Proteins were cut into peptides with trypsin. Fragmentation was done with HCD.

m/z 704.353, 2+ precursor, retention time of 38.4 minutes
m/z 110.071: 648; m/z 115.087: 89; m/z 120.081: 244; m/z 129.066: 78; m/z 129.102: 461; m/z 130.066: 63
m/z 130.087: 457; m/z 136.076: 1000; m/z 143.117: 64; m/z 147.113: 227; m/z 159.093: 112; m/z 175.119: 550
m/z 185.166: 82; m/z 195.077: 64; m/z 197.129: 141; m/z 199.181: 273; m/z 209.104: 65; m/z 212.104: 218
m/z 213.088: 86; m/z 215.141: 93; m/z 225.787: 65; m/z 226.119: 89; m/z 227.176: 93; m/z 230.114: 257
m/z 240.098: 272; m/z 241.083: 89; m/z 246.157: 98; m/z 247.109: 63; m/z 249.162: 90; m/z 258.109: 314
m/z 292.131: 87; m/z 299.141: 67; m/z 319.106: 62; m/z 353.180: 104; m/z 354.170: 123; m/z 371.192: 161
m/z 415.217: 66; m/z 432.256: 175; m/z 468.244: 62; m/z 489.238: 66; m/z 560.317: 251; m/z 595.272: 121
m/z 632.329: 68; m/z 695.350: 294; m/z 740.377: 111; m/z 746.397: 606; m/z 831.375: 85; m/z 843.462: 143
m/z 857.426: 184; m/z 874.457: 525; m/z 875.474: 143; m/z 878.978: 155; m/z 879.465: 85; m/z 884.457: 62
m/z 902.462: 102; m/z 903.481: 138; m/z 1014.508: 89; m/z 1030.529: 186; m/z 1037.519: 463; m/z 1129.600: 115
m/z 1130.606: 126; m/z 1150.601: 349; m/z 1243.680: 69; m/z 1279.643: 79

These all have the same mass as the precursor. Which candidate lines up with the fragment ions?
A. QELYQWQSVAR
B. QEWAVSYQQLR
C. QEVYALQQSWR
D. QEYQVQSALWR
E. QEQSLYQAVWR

Answer: A
b and y ions matched to peaks: 11 for A, 4 for B, 4 for C, 4 for D and 4 for E.

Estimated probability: 0.99
Assigned peaks:
  136.076 imm. Y
  159.093 imm. W
  175.119 y(1)
  230.114 a(2)
  240.098 b(2)-H2O
  241.083 b(2)-NH3
  246.157 y(2)
  258.109 b(2)
  292.131 int(YQ)
  353.180 b(3)-H2O
  354.170 b(3)-NH3
  371.192 b(3)
  432.256 y(4)
  560.317 y(5)
  695.350 prec-H2O++
  746.397 y(6)
  831.375 b(6)-NH3
  857.426 y(7)-NH3
  874.457 y(7)
  1037.519 y(8)
  1150.601 y(9)
  1279.643 y(10)